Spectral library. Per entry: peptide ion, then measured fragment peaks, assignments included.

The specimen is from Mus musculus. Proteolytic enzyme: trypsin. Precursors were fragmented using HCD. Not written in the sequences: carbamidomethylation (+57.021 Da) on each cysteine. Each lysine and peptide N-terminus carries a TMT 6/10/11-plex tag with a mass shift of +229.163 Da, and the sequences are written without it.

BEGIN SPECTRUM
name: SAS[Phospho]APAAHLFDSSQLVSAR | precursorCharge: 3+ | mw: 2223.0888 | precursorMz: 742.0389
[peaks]
m/z 101.072: 0.03 (Q immonium)
m/z 110.072: 1.00 (H immonium)
m/z 120.081: 0.08 (F immonium)
m/z 136.076: 0.04
m/z 155.082: 0.03
m/z 158.093: 0.04 (y1-17)
m/z 175.120: 0.12 (y1)
m/z 181.109: 0.04 (internal AH-28)
m/z 209.104: 0.04 (internal AH)
m/z 216.099: 0.02 (internal SQ)
m/z 223.156: 0.05 (internal HL-28)
m/z 230.171: 0.14 (intact tag)
m/z 240.135: 0.03 (internal APA)
m/z 251.151: 0.04 (internal HL)
m/z 313.180: 0.06
m/z 317.203: 0.03 (b1)
m/z 348.699: 0.03
m/z 376.277: 0.05
m/z 388.240: 0.05 (b2)
m/z 438.749: 0.07
m/z 452.746: 0.05 (b8-98^2)
m/z 457.263: 0.06 (b3-98)
m/z 500.305: 0.03
m/z 501.735: 0.03 (b8^2)
m/z 528.300: 0.19 (b4-98)
m/z 546.310: 0.03
m/z 668.400: 0.05
m/z 696.390: 0.11 (b6-98)
m/z 739.432: 0.05
m/z 760.434: 0.03 (y7)
m/z 767.427: 0.22 (b7-98)
m/z 785.437: 0.05
m/z 794.365: 0.03 (b6)
m/z 847.467: 0.12 (y8)
m/z 865.406: 0.04 (b7)
m/z 962.495: 0.08 (y9)
m/z 1109.561: 0.12 (y10)
m/z 1110.564: 0.18
m/z 1222.651: 0.09 (y11)
m/z 1223.649: 0.10 (y11 M+1)
END SPECTRUM
Certainty: 99%

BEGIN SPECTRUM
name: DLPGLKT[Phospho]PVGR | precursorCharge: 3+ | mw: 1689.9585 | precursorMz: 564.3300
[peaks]
m/z 107.071: 0.03
m/z 110.072: 0.05
m/z 120.081: 0.04
m/z 133.086: 1.00
m/z 133.092: 0.03
m/z 147.102: 0.03
m/z 169.134: 0.04
m/z 175.119: 0.12 (y1)
m/z 177.113: 0.24
m/z 180.066: 0.06
m/z 181.098: 0.03
m/z 215.115: 0.04 (y2-17)
m/z 220.980: 0.04
m/z 220.989: 0.03
m/z 230.170: 0.26 (intact tag)
m/z 232.140: 0.04 (y2)
m/z 273.212: 0.04
m/z 345.198: 0.19 (b1)
m/z 428.262: 0.21 (y4)
m/z 430.285: 0.05 (a2)
m/z 458.283: 0.10 (b2)
m/z 531.670: 0.80 (parent-98^3)
m/z 537.673: 0.36
m/z 568.362: 0.11 (y9-98^2)
m/z 583.372: 0.18 (b7-98^2)
m/z 612.358: 0.05 (b4)
m/z 624.905: 0.10 (y10-98^2)
m/z 633.910: 0.04
m/z 708.459: 0.03
m/z 717.935: 0.09
m/z 719.938: 0.09
m/z 725.439: 0.03 (b5)
END SPECTRUM
Certainty: 99%

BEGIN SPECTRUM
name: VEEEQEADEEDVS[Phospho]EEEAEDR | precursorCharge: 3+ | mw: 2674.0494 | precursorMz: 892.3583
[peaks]
m/z 101.072: 0.17 (Q immonium)
m/z 102.056: 0.81 (E immonium)
m/z 175.120: 1.00 (y1)
m/z 187.072: 0.14 (internal AD)
m/z 199.072: 0.08
m/z 217.083: 0.15 (internal DE-28)
m/z 230.171: 0.44 (intact tag)
m/z 241.083: 0.40 (internal EE-18)
m/z 245.077: 0.36 (internal DE)
m/z 258.109: 0.08 (internal EQ)
m/z 259.093: 0.15 (internal EE)
m/z 273.120: 0.08 (y2-17)
m/z 290.147: 0.45 (y2)
m/z 298.103: 0.13
m/z 301.244: 0.14 (a1)
m/z 329.239: 0.29 (b1)
m/z 356.110: 0.13
m/z 419.190: 0.13 (y3)
m/z 458.284: 0.30 (b2)
m/z 490.227: 0.36 (y4)
m/z 587.326: 0.59 (b3)
m/z 619.272: 0.26 (y5)
m/z 688.375: 0.23 (a4)
m/z 716.368: 0.80 (b4)
m/z 733.397: 0.14
m/z 748.315: 0.27 (y6)
m/z 759.848: 0.11
m/z 844.426: 0.60 (b5)
m/z 854.419: 0.12
m/z 860.093: 0.17
m/z 945.476: 0.15 (a6)
m/z 946.374: 0.43 (y8-98)
m/z 946.467: 0.08
m/z 973.468: 0.39 (b6)
m/z 1044.507: 0.22 (b7)
m/z 1045.439: 0.18 (y9-98)
m/z 1046.450: 0.23 (y9-98 M+1)
m/z 1159.526: 0.24 (b8)
m/z 1160.460: 0.13
m/z 1161.477: 0.24
END SPECTRUM
Certainty: 99%